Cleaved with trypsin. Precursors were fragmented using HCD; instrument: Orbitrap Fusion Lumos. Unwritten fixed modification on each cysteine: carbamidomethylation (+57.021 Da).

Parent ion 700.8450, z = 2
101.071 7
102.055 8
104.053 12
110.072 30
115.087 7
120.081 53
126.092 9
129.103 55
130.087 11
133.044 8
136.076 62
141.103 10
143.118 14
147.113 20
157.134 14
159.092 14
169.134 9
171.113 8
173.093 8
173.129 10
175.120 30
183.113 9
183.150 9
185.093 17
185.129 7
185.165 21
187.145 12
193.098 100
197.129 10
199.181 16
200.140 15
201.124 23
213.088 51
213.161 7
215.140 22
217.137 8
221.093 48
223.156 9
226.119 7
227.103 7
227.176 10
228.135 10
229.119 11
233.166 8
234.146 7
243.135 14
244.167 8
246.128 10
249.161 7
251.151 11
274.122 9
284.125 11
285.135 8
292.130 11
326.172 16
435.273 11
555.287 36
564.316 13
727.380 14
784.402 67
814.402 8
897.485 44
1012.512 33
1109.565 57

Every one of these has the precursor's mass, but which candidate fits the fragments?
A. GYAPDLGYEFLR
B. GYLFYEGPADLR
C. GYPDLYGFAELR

A: GYAPDLGYEFLR.

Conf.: 99%
Explained peaks:
* 175.120 = y1
* 435.273 = y3
* 564.316 = y4
* 727.380 = y5
* 784.402 = y6
* 897.485 = y7
* 1012.512 = y8
* 1109.565 = y9
* 555.287 = y9++
* 221.093 = b2
* 292.130 = b3
* 274.122 = b3-H2O
* 193.098 = a2
* 143.118 = internal LG-CO
* 171.113 = internal LG
* 185.093 = internal PD-CO
* 201.124 = internal DL-CO
* 213.088 = internal PD
* 229.119 = internal DL
* 284.125 = internal APD
* 326.172 = internal PDL
* 102.055 = immonium E
* 120.081 = immonium F
* 136.076 = immonium Y